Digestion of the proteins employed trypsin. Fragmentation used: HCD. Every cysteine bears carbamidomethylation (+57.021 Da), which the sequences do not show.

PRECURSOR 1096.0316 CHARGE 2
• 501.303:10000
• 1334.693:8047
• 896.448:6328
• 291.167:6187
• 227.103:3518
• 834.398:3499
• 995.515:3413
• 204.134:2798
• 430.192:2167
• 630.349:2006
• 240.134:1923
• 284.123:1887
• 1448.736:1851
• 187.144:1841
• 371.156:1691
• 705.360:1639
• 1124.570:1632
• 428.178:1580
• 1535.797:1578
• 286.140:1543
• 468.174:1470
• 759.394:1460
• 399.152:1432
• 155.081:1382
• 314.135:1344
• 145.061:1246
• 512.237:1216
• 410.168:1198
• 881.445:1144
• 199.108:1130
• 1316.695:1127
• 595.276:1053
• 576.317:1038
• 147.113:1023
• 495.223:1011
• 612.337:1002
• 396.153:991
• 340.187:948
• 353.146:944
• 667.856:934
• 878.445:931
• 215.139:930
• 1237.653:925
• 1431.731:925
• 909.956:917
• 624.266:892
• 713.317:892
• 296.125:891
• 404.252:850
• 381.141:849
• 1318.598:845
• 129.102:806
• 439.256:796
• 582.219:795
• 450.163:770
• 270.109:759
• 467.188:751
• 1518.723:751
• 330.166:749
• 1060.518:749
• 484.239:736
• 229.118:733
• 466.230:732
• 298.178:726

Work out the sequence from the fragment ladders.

The precursor, m/z 1096.0316 with charge state 2+, has neutral mass 2190.049 Da.

The y series is read from the C-terminus and starts from water plus a proton (19.018):
y1 147.113: +128.095 = K
y2 204.134: +57.021 = G
y3 291.167: +87.033 = S
y4 404.252: +113.085 = L/I
y5 501.303: +97.051 = P
y6 630.349: +129.046 = E
y7 759.394: +129.045 = E
y8 896.448: +137.054 = H
y9 995.515: +99.067 = V
y10 1124.570: +129.055 = E
y11 1237.653: +113.083 = L/I
y12 1334.693: +97.040 = P
y13 1448.736: +114.043 = N
From the final y ion to the whole peptide (MH+): 742.32 = an open gap

Beginning at a proton (1.007), read the b ions from the N-terminus:
b(n) 145.061: +144.054 = a gap, perhaps G + S
b(n) 430.192: +285.131 = a gap, perhaps E + R, or V + W

Given the precursor mass, the b ion at 430.192 and the y ion at 1448.736 break bonds that are 313.14 apart: an open gap

From these steps alone: (144.054 Da)(285.131 Da)(313.14 Da)NPLEVHEEPLSGK. L stands for leucine or isoleucine, which have the same mass.

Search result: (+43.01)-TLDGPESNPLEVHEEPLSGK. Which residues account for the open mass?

- (+43.01)-T: calculated 144.053, observed 144.054
- LDG: calculated 285.132, observed 285.131
- PES: calculated 313.127, observed 313.14
Calculated mass 2190.044 Da; observed 2190.049 Da.

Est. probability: 99%
Identified fragments: y1 at 147.113, y2 at 204.134, y3 at 291.167, y4 at 404.252, y5 at 501.303, y6 at 630.349, y7 at 759.394, y8 at 896.448, y9 at 995.515, y10 at 1124.570, y11 at 1237.653, y12 at 1334.693, y12++ at 667.856, y13 at 1448.736, y14 at 1535.797, y16++ at 881.445, y17++ at 909.956, b1 at 145.061, b4 at 430.192, y1-H2O at 129.102, y6-H2O at 612.337, y8-H2O at 878.445, y12-H2O at 1316.695, y13-NH3 at 1431.731, y14-NH3 at 1518.723, b2-H2O at 240.134, internal GP at 155.081, internal PE-CO at 199.108, internal PE at 227.103, internal LD at 229.118, internal DGP at 270.109, internal GPE at 284.123, internal LDG at 286.140, internal PES-H2O at 296.125, internal PLS at 298.178, internal PES at 314.135, internal PLE at 340.187, internal GPES at 371.156, internal HEE at 396.153, internal DGPE at 399.152, internal PESN at 428.178, internal PLEV at 439.256, internal EVHE at 495.223, internal PLEVH at 576.317, internal PLEVHE at 705.360